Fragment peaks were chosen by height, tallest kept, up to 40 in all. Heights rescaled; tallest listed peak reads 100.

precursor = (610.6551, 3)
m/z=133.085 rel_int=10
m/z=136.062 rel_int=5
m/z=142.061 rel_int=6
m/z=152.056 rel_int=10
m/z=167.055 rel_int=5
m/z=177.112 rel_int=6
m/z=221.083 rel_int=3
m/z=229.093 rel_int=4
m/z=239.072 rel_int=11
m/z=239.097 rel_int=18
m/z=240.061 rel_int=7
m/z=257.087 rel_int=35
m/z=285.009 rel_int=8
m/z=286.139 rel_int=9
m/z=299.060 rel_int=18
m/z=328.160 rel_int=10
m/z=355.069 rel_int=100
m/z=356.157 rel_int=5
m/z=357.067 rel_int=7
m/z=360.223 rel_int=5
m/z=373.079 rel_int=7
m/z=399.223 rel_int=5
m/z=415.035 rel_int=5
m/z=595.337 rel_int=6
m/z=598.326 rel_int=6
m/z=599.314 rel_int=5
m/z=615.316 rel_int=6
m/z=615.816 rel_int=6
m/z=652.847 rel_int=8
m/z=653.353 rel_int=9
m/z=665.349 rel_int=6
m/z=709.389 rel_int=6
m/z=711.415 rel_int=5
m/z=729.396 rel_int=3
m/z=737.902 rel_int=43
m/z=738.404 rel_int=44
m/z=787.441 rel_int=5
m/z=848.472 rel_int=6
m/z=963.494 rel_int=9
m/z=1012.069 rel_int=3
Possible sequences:
* (+27.99)-NNVGLDLLDHLTHNVK (prob. 0.80)
* something else (prob. 0.20)
Neutral mass: 1828.943 Da
Annotated peaks: 229.093 is a2, 240.061 is b2-NH3, 257.087 is b2, 286.139 is int GLD, 328.160 is a3, 356.157 is b3, 360.223 is y3, 399.223 is int GLDL, 595.337 is y10^2, 598.326 is y5, 652.847 is y11^2, 653.353 is y11^2 13C, 709.389 is y12^2, 711.415 is y6, 729.396 is y13-NH3^2, 737.902 is y13^2, 738.404 is y13^2 13C, 787.441 is y14^2, 848.472 is y7, 963.494 is y8

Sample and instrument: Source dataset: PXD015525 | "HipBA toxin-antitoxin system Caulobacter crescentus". Sampled organism(s): Caulobacter vibrioides NA1000. The sample: strain: NA1000; material: cells; genotype: wild type; time: exponential phase; medium: PYE; extract: SCX fraction, IMAC phosphopeptide enrichment. For digestion, trypsin was used. Measured on Q Exactive (HCD).